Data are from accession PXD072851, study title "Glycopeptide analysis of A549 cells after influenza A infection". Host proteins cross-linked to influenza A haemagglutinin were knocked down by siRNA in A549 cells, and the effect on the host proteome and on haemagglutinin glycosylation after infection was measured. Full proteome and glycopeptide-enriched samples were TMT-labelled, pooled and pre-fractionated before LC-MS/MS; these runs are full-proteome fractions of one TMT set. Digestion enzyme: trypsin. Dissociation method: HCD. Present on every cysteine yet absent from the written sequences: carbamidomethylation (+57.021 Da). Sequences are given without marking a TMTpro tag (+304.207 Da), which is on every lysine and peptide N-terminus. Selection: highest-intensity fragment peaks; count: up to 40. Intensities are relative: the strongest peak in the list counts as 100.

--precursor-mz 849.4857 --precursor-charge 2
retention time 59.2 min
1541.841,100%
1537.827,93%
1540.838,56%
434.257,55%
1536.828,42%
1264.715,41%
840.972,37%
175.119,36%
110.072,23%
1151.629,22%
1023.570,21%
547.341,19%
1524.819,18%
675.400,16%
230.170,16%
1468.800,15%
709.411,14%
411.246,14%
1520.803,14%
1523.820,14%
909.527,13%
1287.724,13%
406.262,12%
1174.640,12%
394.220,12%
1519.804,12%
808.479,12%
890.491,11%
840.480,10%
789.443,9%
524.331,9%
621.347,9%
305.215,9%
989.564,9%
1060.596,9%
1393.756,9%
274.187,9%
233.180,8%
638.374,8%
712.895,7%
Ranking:
  ELQNTVANLHVR (99%)
Precursor error: +1.4 ppm
Backbone bonds with an ion: 11 of 11
Protein: Secretory carrier-associated membrane protein 2 (SCAMP2, O15127)
Position in protein: 105-116
Residues whose order the peaks leave open: none
Peak assignments: [(110.072, "Imm-H"), (175.119, "y1"), (274.187, "y2"), (305.215, "intact tag"), (394.220, "y3-NH3"), (406.262, "a1"), (411.246, "y3"), (434.257, "b1"), (524.331, "y4"), (547.341, "b2"), (621.347, "y5-NH3"), (638.374, "y5"), (675.400, "b3"), (709.411, "y6"), (712.895, "b10^2"), (789.443, "b4"), (808.479, "y7"), (840.480, "parent-H2O^2"), (840.972, "parent-NH3^2"), (890.491, "b5"), (909.527, "y8"), (989.564, "b6"), (1023.570, "y9"), (1060.596, "b7"), (1151.629, "y10"), (1174.640, "b8"), (1264.715, "y11"), (1287.724, "b9")]